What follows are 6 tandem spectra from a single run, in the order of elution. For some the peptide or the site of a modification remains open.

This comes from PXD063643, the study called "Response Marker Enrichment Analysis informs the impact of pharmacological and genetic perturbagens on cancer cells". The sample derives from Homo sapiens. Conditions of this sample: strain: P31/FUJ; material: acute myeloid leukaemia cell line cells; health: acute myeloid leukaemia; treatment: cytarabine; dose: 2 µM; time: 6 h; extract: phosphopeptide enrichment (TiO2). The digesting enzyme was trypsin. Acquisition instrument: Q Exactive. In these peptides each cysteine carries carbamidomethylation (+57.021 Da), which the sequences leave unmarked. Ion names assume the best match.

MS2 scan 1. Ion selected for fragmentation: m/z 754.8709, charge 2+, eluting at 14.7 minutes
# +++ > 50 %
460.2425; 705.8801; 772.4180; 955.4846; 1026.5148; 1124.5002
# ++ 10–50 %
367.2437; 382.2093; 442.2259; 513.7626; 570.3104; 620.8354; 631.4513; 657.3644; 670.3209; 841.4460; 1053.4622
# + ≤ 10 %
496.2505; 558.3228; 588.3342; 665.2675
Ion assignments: 460.2425 -> y4; 588.3342 -> y5; 772.4180 -> y7; 1053.4622 -> y9; 1124.5002 -> y10; 442.2259 -> y4-H2O; 657.3644 -> y6-H2O; 841.4460 -> y8-H3PO4; 955.4846 -> y9-H3PO4; 1026.5148 -> y10-H3PO4; 513.7626 -> y10-H3PO4(2+); 570.3104 -> y11-H3PO4(2+); 620.8354 -> y12-H3PO4(2+); 705.8801 -> precursor-H3PO4(2+)
Top candidate: AVTIANS(ph)PSKPSEK - 0.98
Monoisotopic mass: 1507.7283 Da
Source protein: Serum response factor-binding protein 1 (SRFBP1, Q8NEF9)
Taxon: Homo sapiens

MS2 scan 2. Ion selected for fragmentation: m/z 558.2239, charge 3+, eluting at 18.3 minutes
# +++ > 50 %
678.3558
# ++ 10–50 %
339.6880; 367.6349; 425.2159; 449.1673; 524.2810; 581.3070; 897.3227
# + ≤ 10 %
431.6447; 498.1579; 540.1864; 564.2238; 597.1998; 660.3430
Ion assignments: 425.2159 -> y3; 524.2810 -> y4; 581.3070 -> y5; 678.3558 -> y6; 339.6880 -> y6(2+); 498.1579 -> b8(2+); 660.3430 -> y6-H2O; 564.2238 -> b5-H3PO4; 431.6447 -> b7-H2O(2+); 897.3227 -> b8-H3PO4; 449.1673 -> b8-H3PO4(2+)
Top candidate: YHGHS(ph)MSDPGVSYR - 0.50; or YHGHSMS(ph)DPGVSYR - 0.35

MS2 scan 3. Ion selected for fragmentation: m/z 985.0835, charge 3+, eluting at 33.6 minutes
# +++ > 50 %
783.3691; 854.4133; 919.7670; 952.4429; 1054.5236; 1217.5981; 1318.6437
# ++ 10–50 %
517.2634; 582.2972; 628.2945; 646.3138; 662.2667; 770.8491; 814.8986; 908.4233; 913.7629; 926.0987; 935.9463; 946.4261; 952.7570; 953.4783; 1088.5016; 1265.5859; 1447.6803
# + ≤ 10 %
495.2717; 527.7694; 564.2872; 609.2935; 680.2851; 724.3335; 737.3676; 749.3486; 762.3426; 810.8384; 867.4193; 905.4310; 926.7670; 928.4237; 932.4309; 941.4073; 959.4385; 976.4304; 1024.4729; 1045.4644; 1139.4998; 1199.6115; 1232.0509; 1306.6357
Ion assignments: 517.2634 -> y4; 646.3138 -> y5; 783.3691 -> y6; 854.4133 -> y7; 953.4783 -> y8; 1054.5236 -> y9; 527.7694 -> y9(2+); 1217.5981 -> y10; 609.2935 -> y10(2+); 1318.6437 -> y11; 1447.6803 -> y12; 724.3335 -> y12(2+); 867.4193 -> y15(2+); 680.2851 -> b6; 628.2945 -> y5-H2O; 1088.5016 -> y19-H3PO4(2+); 495.2717 -> b5-H2O; 582.2972 -> b6-H3PO4; 662.2667 -> b6-H2O; 952.4429 -> precursor-H3PO4(3+)
Top candidate: RAPSTS(ph)PS(ph)FEGTQETYTVAHEENVR - 0.55; or RAPS(ph)TSPS(ph)FEGTQETYTVAHEENVR - 0.15; or RAPSTS(ph)PSFEGT(ph)QETYTVAHEENVR - 0.05

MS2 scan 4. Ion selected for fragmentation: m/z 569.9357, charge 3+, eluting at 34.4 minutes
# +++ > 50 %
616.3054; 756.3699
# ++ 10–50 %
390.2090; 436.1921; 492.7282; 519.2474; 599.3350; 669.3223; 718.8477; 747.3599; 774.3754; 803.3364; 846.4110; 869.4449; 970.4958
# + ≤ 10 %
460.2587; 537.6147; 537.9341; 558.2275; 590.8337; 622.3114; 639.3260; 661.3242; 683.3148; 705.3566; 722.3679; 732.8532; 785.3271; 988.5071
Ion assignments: 390.2090 -> y3; 519.2474 -> y4; 616.3054 -> y5; 774.3754 -> y7; 988.5071 -> y9; 683.3148 -> y12(2+); 756.3699 -> y7-H2O; 869.4449 -> y8-H2O; 970.4958 -> y9-H2O; 622.3114 -> b7-H3PO4; 803.3364 -> b8-H2O
Top candidate: ASSPS(ph)PLTIGTPESQR - 0.45; or ASS(ph)PSPLTIGTPESQR - 0.25; or AS(ph)SPSPLTIGTPESQR - 0.05

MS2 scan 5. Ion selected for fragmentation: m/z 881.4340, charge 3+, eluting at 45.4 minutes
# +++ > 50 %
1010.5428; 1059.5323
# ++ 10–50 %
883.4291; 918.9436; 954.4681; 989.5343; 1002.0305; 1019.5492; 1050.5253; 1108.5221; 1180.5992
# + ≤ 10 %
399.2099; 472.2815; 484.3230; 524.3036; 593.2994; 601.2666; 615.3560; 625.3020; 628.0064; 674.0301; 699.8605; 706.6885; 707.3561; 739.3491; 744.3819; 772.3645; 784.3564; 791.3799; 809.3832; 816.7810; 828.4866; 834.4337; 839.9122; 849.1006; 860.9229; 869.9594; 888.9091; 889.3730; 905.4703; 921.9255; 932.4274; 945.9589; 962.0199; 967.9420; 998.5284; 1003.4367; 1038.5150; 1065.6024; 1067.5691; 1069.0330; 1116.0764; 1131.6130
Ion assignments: 399.2099 -> y3; 625.3020 -> y5; 889.3730 -> y7; 888.9091 -> y14(2+); 932.4274 -> y15(2+); 967.9420 -> y16(2+); 1003.4367 -> y17(2+); 1108.5221 -> y19(2+); 524.3036 -> b5; 791.3799 -> y7-H3PO4; 839.9122 -> y14-H3PO4(2+); 883.4291 -> y15-H3PO4(2+); 918.9436 -> y16-H3PO4(2+); 954.4681 -> y17-H3PO4(2+); 1059.5323 -> y19-H3PO4(2+); 1116.0764 -> y20-H3PO4(2+); 1180.5992 -> y21-H3PO4(2+); 828.4866 -> b16-H3PO4(2+)
Top candidate: ALELPLAASSIPRPRT(ph)PS(ph)PESHR - 0.55; or ALELPLAASS(ph)IPRPRTPS(ph)PESHR - 0.25; or ALELPLAASS(ph)IPRPRT(ph)PSPESHR - 0.15
Source protein: Microtubule-associated protein 1S (MAP1S, Q66K74)
Taxon: Homo sapiens

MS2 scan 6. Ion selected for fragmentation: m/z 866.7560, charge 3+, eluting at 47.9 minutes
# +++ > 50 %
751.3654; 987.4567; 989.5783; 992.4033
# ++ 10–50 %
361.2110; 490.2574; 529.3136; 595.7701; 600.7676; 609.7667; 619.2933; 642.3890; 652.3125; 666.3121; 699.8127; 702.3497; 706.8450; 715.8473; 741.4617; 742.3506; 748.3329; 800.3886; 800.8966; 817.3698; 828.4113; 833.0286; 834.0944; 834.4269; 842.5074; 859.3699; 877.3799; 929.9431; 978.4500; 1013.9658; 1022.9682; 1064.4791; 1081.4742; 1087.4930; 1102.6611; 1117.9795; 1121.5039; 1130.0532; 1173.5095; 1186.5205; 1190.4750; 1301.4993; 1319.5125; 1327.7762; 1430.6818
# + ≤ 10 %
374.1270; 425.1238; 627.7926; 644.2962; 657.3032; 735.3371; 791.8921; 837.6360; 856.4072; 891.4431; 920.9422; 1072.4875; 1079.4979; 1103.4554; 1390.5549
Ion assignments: 529.3136 -> y4; 642.3890 -> y5; 741.4617 -> y6; 842.5074 -> y7; 989.5783 -> y8; 1102.6611 -> y9; 1327.7762 -> y11; 891.4431 -> y15(2+); 702.3497 -> b6; 817.3698 -> b7; 1130.0532 -> y20-H3PO4(2+); 1173.5095 -> b11-H3PO4; 699.8127 -> b13-H3PO4(2+); 929.9431 -> b17-H3PO4(2+); 834.0944 -> precursor-H3PO4(3+); 834.4269 -> precursor-H3PO4(3+) iso1
Top candidate: KIEEAMDGSET(ph)PQLFTVLPEKR - 0.70; or KIEEAMDGS(ph)ETPQLFTVLPEKR - 0.20
Source protein: Splicing factor 3B subunit 2 (SF3B2, Q13435)
Taxon: Homo sapiens